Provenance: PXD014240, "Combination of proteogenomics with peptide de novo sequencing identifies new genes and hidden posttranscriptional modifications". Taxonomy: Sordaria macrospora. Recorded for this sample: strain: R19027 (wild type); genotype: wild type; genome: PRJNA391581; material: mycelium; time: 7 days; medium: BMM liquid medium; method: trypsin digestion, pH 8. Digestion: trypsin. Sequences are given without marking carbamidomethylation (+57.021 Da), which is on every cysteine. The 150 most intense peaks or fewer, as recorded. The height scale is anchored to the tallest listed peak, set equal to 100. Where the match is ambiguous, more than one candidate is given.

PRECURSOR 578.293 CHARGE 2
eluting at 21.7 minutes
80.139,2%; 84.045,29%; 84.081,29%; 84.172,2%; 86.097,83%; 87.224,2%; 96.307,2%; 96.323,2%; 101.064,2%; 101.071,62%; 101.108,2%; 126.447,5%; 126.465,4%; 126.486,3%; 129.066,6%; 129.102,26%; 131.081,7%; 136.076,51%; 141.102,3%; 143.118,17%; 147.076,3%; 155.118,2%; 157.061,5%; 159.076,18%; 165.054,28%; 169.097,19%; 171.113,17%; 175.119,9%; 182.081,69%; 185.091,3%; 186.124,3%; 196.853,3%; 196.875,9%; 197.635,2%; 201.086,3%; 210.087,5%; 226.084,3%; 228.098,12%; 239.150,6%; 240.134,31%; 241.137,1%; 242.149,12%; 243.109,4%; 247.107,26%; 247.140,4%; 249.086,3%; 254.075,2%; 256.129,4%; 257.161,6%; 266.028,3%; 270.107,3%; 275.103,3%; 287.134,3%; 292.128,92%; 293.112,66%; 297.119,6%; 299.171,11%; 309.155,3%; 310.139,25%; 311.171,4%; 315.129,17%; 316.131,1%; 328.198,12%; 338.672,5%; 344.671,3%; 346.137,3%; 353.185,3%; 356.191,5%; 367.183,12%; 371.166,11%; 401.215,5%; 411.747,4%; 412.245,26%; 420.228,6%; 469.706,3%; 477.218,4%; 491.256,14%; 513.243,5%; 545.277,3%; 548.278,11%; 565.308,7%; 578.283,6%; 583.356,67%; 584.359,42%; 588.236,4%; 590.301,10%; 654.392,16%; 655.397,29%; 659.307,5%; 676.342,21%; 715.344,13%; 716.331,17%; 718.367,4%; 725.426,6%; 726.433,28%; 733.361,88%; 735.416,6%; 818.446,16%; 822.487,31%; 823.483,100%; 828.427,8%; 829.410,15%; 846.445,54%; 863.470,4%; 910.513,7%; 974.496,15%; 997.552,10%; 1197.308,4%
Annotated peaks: y1 (182.081), y2 (310.139), b2 (257.161), b3 (420.228), b4 (491.256), b5 (548.278), b6 (676.342), b6(2+) (338.672), b7 (733.361), b7(2+) (367.183), b8 (846.445), b9 (974.496), y2-H2O (292.128), y2-NH3 (293.112), b2-H2O (239.150), b2-NH3 (240.134), b6-NH3 (659.307), b7-H2O (715.344), b7-NH3 (716.331), b8-H2O (828.427), b8-NH3 (829.410), a1 (101.108), a8 (818.446), int. GQG (243.109), int. QGL (299.171), int. GQGL (356.191), imm. Q-NH3 (84.045), imm. K-NH3 (84.081), imm. L/I (86.097), imm. Q (101.071), imm. Y (136.076), b2-NH3 isotope (241.137)
ID: KQYAGQGLQY (firm)
Modified residues: none
Theoretical neutral mass: 1154.5720 Da
Share of listed intensity explained: 53%
Bond coverage: 8 of 9
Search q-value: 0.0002
Protein: MGS-like domain-containing protein (SMACR_05730, A0A8S8ZBR0)
Location: 193-202
Neutral mass: 1154.571 Da
Specificity: one end was not made by the enzyme
Residues the ladder does not order: K1-Q2